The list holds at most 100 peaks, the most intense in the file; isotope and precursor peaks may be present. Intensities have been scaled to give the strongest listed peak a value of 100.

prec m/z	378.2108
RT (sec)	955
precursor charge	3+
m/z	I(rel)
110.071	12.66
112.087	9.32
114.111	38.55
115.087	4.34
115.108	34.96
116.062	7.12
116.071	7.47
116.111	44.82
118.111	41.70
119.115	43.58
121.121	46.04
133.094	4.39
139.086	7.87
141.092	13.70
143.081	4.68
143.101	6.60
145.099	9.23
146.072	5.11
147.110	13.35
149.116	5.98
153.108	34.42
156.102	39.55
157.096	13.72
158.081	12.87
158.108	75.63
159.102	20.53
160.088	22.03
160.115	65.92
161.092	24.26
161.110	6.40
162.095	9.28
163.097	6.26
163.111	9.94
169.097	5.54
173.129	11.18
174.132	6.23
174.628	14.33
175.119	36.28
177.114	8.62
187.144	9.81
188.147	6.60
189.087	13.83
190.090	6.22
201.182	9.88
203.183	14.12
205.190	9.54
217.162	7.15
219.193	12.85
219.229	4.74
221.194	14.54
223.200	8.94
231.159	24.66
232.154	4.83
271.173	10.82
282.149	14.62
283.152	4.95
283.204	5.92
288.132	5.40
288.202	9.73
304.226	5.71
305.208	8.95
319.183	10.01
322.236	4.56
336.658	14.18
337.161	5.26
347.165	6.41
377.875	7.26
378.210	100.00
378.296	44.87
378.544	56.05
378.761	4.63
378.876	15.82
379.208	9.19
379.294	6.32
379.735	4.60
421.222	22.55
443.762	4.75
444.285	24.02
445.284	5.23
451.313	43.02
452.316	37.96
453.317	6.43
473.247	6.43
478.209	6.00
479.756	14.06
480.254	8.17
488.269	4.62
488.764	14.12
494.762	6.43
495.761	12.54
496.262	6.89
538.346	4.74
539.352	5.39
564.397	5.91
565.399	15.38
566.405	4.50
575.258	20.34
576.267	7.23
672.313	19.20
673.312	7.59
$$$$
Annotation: y1 175.119; y3 347.165; y4 478.209; y5 575.258; y5 2+ 288.132; y6 672.313; y6 2+ 336.658; b1 2+ 231.159; b6 2+ 479.756; b2-NH3 2+ 271.173; p 3+ 378.210; R-NH3 immonium 112.087; tag reporter 114.111; tag reporter 115.108; tag reporter 116.111; tag reporter 118.111; tag reporter 119.115; tag reporter 121.121; y6 2+ M+1 337.161; p 3+ M+1 378.544; p 3+ M+2 378.876; p 3+ M+3 379.208; b6 2+ M+1 480.254; y5 M+1 576.267; y6 M+1 673.312
Proposed peptide: [iTRAQ8plex]-RPPMGDR (confidence 99%)
Modified residues: an iTRAQ 8-plex tag on the N-terminus
Elemental formula: C40[13C]7H81N16[15N]O13S
Mass error: -1.8 ppm
Bonds covered: 5 of 6
Protein match: Putative RNA-binding protein 4 isoform X2 (C7M84_002401, A0A3R7MK72)
Measured neutral mass: 1131.611 Da

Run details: The sample was prepared from Penaeus vannamei. Conditions of this sample: material: hepatopancreas; treatment: white spot syndrome virus infection; time: 12 h post infection. Proteolysis was carried out with trypsin. Instrument: Q Exactive HF.